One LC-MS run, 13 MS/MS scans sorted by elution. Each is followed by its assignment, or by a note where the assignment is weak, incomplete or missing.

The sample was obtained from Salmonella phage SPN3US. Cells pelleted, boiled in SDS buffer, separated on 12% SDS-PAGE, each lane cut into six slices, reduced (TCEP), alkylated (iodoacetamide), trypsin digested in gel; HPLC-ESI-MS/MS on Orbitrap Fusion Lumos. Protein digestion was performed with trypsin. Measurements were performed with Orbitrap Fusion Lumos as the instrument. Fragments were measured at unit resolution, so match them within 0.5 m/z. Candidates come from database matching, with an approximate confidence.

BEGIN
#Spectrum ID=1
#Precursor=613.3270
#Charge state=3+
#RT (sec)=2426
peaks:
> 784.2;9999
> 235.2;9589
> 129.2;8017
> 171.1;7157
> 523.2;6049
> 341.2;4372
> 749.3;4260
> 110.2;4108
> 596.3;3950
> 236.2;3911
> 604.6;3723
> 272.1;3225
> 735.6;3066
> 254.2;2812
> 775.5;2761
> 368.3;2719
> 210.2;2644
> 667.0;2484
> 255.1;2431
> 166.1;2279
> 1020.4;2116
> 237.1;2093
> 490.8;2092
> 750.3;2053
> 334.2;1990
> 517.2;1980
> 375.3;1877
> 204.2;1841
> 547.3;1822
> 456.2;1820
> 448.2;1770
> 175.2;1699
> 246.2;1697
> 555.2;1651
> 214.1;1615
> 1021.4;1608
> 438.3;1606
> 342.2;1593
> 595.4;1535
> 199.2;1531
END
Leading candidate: [Acetyl]-TKPHVNVGTIGHVDHGK [0.65]
Neutral mass: 1836.959 Da
Ions assigned: 110.2 -> imm H, 129.2 -> y1-H2O, 171.1 -> y3++, 204.2 -> y2, 272.1 -> b2, 341.2 -> y3 or a3, 375.3 -> y7++, 438.3 -> b8++, 456.2 -> y4, 490.8 -> y14+++, 523.2 -> y15+++, 555.2 -> y5, 667.0 -> y13++, 735.6 -> y14++, 749.3 -> y7, 750.3 -> y7 M+1, 784.2 -> y15++, 1020.4 -> y10, 1021.4 -> y10 M+1

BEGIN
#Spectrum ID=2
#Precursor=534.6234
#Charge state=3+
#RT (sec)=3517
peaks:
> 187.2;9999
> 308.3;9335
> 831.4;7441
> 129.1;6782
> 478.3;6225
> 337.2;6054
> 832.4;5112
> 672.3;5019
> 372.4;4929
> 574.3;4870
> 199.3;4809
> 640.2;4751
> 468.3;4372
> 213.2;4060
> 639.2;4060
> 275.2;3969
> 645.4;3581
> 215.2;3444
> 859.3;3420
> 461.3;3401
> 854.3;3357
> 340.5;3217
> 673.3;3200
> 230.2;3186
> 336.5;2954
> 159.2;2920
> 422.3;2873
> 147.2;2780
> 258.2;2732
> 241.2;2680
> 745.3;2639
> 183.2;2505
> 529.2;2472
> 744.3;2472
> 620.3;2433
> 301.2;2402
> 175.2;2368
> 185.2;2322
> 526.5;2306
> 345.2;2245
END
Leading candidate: [Delta:H(2)C(2)]-ITLNM[Oxidation]GVGEAIADKK [0.80]
Neutral mass: 1600.848 Da
Ions assigned: 147.2 -> y1, 213.2 -> a2, 241.2 -> b2, 258.2 -> y2-NH3, 275.2 -> y2, 461.3 -> y4, 468.3 -> b4, 574.3 -> y5, 645.4 -> y6, 672.3 -> b6, 831.4 -> y8, 832.4 -> y8 M+1

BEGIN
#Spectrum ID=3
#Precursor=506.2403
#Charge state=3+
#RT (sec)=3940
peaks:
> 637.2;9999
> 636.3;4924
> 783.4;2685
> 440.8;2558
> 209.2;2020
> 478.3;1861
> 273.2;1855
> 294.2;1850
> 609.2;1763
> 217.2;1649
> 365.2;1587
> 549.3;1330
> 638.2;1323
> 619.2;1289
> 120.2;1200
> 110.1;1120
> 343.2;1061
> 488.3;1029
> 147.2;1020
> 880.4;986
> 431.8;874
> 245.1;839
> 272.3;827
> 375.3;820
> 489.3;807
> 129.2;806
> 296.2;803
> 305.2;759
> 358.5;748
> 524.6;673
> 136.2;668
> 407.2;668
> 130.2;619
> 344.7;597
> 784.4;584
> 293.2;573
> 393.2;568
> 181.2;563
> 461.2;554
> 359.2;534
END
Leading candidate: HASD[Dehydrated]DEPFSALAFK [0.60]; alternatively HASDD[Dehydrated]EPFSALAFK [0.15]; alternatively HAS[Dehydrated]DDEPFSALAFK [0.05]; alternatively HASDDE[Dehydrated]PFSALAFK [0.05]
The fragments leave the site open.
Neutral mass: 1515.699 Da
Ions assigned, assuming the first: 110.1 -> imm H, 120.2 -> imm F, 147.2 -> y1, 181.2 -> a2, 209.2 -> b2, 294.2 -> y2, 296.2 -> b3, 365.2 -> y3, 393.2 -> b4, 440.8 -> y8++, 461.2 -> y4-NH3, 478.3 -> y4, 549.3 -> y5, 609.2 -> a6, 619.2 -> b6-H2O, 636.3 -> y6, 637.2 -> b6, 638.2 -> b6 M+1, 783.4 -> y7, 784.4 -> y7 M+1, 880.4 -> y8

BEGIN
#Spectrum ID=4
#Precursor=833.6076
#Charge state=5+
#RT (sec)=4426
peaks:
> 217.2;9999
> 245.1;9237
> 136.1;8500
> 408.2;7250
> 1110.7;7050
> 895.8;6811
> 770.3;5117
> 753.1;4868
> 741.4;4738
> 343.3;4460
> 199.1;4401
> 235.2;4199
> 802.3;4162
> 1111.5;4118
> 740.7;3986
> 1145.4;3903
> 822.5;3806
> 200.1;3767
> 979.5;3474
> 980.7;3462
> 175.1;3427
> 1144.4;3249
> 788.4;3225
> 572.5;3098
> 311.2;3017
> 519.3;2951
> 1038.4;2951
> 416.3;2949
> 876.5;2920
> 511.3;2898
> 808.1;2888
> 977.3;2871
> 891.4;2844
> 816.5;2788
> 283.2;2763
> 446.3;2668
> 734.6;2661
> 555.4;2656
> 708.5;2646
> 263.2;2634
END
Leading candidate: YPTAGSSSASEAQPFYVNSPYGITLAHN[Deamidated]GNLTNAHELRK [0.50]; alternatively YPTAGSSSASEAQPFYVNSPYGITLAHNGNLTN[Deamidated]AHELRK [0.15]; alternatively YPTAGSSSASEAQPFYVNSPYGITLAHNGN[Deamidated]LTNAHELRK [0.10]
The fragments leave the site open.
Neutral mass: 4163.002 Da
Ions assigned, assuming the first: 136.1 -> imm Y, 416.3 -> y3, 555.4 -> b12++, 708.5 -> y19+++, 740.7 -> y20+++, 753.1 -> y13++ or y6, 788.4 -> y14++, 808.1 -> y22+++, 822.5 -> b9, 891.4 -> b10-H2O, 1038.4 -> b11, 1110.7 -> y20++

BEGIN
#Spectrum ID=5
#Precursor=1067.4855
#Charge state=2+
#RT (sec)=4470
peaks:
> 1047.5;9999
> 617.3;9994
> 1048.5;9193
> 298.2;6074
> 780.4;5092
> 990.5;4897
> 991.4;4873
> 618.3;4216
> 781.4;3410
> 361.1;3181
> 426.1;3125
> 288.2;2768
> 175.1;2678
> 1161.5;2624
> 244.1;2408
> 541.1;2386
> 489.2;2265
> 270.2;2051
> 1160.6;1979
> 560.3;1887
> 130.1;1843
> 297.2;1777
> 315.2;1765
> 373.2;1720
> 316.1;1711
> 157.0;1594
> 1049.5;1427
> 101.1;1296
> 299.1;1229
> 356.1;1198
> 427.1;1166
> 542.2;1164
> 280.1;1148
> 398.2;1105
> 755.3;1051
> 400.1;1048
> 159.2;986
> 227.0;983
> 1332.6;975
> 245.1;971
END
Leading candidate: EWQDENGN[Deamidated]LGPLYGAQWR [0.55]; alternatively EWQDEN[Deamidated]GNLGPLYGAQWR [0.35]
The fragments leave the site open.
Protein's organism: Salmonella phage; Neutral mass: 2132.956 Da
Ions assigned, assuming the first: 157.0 -> y1-H2O, 159.2 -> imm W, 175.1 -> y1, 288.2 -> a2, 298.2 -> b2-H2O, 316.1 -> b2, 361.1 -> y2, 426.1 -> b3-H2O, 489.2 -> y3, 541.1 -> b4-H2O, 560.3 -> y4, 617.3 -> y5, 618.3 -> y5 M+1, 780.4 -> y6, 990.5 -> y8, 1047.5 -> y9, 1160.6 -> y10, 1332.6 -> y12

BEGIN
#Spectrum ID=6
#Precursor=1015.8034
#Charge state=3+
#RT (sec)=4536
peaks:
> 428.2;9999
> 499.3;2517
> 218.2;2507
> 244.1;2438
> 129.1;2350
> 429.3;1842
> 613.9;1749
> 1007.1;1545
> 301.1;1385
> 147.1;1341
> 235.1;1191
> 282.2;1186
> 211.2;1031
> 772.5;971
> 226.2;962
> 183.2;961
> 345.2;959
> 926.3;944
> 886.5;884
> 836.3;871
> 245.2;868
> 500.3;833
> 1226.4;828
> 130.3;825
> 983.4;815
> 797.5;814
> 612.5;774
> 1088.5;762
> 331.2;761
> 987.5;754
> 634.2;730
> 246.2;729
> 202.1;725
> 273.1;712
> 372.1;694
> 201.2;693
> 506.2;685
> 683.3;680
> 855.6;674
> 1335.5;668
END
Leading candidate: GAN[Deamidated]FDKYEGQDIVSNASC[Carbamidomethyl]TTNC[Carbamidomethyl]LAPLAK [0.95]
Calculated monoisotopic mass: 3044.3856 Da; Neutral mass: 3044.388 Da
Ions assigned: 129.1 -> b2, 147.1 -> y1, 201.2 -> y2-NH3, 218.2 -> y2, 226.2 -> b3-H2O, 244.1 -> b3, 331.2 -> y3, 428.2 -> y4, 429.3 -> y4 M+1, 499.3 -> y5, 500.3 -> y5 M+1, 506.2 -> b5, 612.5 -> y6, 613.9 -> b11++, 634.2 -> b6, 772.5 -> y7, 797.5 -> b7, 886.5 -> y8, 926.3 -> b8, 983.4 -> b9, 987.5 -> y9, 1088.5 -> y10, 1226.4 -> b11, 1335.5 -> y12

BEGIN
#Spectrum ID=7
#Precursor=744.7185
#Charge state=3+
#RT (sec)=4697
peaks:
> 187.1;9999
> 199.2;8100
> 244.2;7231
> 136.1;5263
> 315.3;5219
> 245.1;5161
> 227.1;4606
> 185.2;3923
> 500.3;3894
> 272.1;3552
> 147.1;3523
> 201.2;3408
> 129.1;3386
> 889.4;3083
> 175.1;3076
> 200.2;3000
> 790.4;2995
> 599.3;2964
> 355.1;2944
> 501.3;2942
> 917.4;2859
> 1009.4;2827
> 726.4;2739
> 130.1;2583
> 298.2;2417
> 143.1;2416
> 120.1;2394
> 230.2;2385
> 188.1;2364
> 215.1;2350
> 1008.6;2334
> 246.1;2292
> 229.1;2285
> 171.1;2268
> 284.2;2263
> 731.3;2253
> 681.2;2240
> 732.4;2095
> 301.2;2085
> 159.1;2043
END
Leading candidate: [Acetyl]-TTPSIIAYTQDGETLVGQPAK [0.40]
Neutral mass: 2231.134 Da
Ions assigned: 129.1 -> y1-H2O, 136.1 -> imm Y, 147.1 -> y1, 215.1 -> b4++, 227.1 -> b2-H2O, 298.2 -> y3-NH3, 315.3 -> y3, 500.3 -> y5, 599.3 -> y6, 726.4 -> b7, 889.4 -> b8

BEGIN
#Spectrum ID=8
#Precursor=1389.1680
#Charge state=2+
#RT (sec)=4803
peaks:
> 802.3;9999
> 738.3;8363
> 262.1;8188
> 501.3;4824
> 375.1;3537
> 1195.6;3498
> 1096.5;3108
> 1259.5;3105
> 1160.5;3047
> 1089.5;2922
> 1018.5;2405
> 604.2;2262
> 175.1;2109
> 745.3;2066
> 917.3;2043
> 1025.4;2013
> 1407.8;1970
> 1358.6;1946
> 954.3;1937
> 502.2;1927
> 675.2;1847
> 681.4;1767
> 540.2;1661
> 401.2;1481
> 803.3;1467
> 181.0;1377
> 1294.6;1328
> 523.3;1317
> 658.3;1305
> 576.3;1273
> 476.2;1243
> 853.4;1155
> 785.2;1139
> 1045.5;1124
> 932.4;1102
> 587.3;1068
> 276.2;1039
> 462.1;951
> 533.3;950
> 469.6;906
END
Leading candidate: NMITGAAQM[Dioxidation]DGAILVVAATDGPM[Oxidation]PQTR [0.25]; alternatively NM[Dioxidation]ITGAAQMDGAILVVAATDGPM[Oxidation]PQTR [0.10]
The fragments leave the site open.
Neutral mass: 2776.321 Da
Ions assigned, assuming the first: 175.1 -> y1, 276.2 -> y2, 501.3 -> y4, 502.2 -> y4 M+1, 745.3 -> y6, 785.2 -> y7-NH3, 802.3 -> y7, 803.3 -> y7 M+1, 917.3 -> y8, 932.4 -> b9-H2O, 1018.5 -> y9, 1089.5 -> y10, 1160.5 -> y11, 1259.5 -> y12, 1358.6 -> y13

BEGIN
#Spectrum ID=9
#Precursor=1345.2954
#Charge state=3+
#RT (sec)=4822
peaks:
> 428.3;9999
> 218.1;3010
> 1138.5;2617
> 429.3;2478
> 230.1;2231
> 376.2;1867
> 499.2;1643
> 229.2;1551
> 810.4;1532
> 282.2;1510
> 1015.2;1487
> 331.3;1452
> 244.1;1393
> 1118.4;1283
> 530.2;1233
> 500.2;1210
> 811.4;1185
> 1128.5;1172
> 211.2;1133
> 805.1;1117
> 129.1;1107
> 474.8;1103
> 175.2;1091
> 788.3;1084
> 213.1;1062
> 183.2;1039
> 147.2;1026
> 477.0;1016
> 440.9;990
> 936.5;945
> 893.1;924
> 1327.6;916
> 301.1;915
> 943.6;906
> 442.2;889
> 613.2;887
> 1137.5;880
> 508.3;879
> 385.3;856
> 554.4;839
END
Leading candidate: DNTPMFVK[Carbamidomethyl]GANFDKYEGQDIVSNASC[Carbamidomethyl]TTNC[Carbamidomethyl]LAPLAK [0.25]; alternatively DNTPMFVKGANFDK[Carbamidomethyl]YEGQDIVSNASC[Carbamidomethyl]TTNC[Carbamidomethyl]LAPLAK [0.05]
The fragments leave the site open.
Neutral mass: 4032.864 Da
Ions assigned, assuming the first: 129.1 -> y1-H2O, 147.2 -> y1, 213.1 -> b2-NH3, 218.1 -> y2, 230.1 -> b2, 331.3 -> y3, 428.3 -> y4, 429.3 -> y4 M+1, 499.2 -> y5, 788.3 -> b7-NH3, 1118.4 -> b10

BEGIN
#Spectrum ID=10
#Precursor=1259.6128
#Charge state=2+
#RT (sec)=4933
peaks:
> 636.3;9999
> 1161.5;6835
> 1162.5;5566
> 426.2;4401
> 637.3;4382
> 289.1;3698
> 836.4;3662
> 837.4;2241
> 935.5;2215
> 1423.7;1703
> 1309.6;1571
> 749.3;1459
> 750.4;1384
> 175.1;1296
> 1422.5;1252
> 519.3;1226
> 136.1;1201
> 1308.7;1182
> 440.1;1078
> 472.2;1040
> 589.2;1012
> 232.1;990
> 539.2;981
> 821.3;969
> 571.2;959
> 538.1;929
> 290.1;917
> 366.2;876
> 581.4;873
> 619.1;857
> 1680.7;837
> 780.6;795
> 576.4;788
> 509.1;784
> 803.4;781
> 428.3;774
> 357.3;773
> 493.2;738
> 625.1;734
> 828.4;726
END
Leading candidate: YSDN[Deamidated]GSTLSAVNFPEVSLPLHGGR [0.35]
Neutral mass: 2517.211 Da
Ions assigned: 175.1 -> y1, 232.1 -> y2, 289.1 -> y3, 366.2 -> b3, 426.2 -> y4, 538.1 -> b5, 539.2 -> y5, 625.1 -> b6, 636.3 -> y6, 637.3 -> y6 M+1, 749.3 -> y7, 821.3 -> b8-H2O, 836.4 -> y8, 837.4 -> y8 M+1, 935.5 -> y9, 1161.5 -> y11, 1162.5 -> y11 M+1, 1308.7 -> y12, 1422.5 -> y13

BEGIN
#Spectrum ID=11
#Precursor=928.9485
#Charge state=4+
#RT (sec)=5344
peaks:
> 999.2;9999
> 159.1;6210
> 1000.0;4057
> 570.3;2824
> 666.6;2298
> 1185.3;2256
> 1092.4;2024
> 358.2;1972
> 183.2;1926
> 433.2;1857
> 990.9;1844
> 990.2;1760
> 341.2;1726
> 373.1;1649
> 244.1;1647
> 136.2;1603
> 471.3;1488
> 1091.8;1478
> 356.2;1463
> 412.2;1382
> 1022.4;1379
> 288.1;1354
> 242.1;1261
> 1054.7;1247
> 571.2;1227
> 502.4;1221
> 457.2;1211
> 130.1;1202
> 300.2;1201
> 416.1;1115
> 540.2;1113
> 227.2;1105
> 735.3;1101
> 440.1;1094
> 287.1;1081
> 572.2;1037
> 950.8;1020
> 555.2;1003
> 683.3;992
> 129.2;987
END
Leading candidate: N[Deamidated]GNAVDYQTGPIIWGEPGTNGQHAFYQLIHQGTK [0.60]; alternatively NGN[Deamidated]AVDYQTGPIIWGEPGTNGQHAFYQLIHQGTK [0.25]
The fragments leave the site open.
Neutral mass: 3711.765 Da
Ions assigned, assuming the first: 129.2 -> y1-H2O, 130.1 -> y1-NH3, 136.2 -> imm Y, 159.1 -> imm W, 287.1 -> b3, 288.1 -> y3-NH3, 358.2 -> b4, 416.1 -> y4-NH3, 433.2 -> y4, 440.1 -> b5-NH3, 457.2 -> b5, 555.2 -> b6-NH3, 570.3 -> y5, 571.2 -> y5 M+1, 666.6 -> y18+++, 683.3 -> y6, 735.3 -> b7, 950.8 -> y17++ or y26+++, 999.2 -> y18++, 1054.7 -> y19-H2O++, 1092.4 -> y20++, 1185.3 -> y21++

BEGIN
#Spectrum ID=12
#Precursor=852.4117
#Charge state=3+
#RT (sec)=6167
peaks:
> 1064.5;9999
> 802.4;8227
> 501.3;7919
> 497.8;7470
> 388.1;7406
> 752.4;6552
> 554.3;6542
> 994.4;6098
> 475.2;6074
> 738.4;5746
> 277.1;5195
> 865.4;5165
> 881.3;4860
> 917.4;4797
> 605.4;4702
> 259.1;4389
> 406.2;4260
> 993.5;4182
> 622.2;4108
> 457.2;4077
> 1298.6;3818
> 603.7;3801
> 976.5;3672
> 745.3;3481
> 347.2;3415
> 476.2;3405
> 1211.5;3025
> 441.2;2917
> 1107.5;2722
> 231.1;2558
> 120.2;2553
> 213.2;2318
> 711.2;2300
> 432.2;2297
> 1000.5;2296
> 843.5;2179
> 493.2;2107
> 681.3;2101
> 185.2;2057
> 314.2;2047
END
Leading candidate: VMSM[Dioxidation]VDSVLLVVDAFDGPM[Oxidation]PQTR [0.30]
Neutral mass: 2554.213 Da
Ions assigned: 120.2 -> imm F, 213.2 -> b2-H2O, 231.1 -> b2, 441.2 -> b8++, 501.3 -> y4, 603.7 -> b11++, 711.2 -> b13++, 745.3 -> y6, 802.4 -> y7, 881.3 -> b8, 917.4 -> y8, 994.4 -> b9, 1064.5 -> y9, 1107.5 -> b10

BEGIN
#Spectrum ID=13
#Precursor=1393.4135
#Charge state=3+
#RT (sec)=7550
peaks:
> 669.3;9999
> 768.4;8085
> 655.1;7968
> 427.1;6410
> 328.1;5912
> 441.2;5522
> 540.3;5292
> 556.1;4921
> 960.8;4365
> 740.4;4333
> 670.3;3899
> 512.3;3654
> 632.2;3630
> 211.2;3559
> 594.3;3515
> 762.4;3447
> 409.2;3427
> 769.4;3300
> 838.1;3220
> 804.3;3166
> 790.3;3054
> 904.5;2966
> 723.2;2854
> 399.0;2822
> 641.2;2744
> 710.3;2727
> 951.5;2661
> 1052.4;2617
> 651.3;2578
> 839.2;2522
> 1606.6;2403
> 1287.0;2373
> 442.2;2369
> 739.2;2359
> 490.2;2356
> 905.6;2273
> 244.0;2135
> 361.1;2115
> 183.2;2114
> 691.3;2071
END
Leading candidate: no confident match
Neutral mass: 4177.219 Da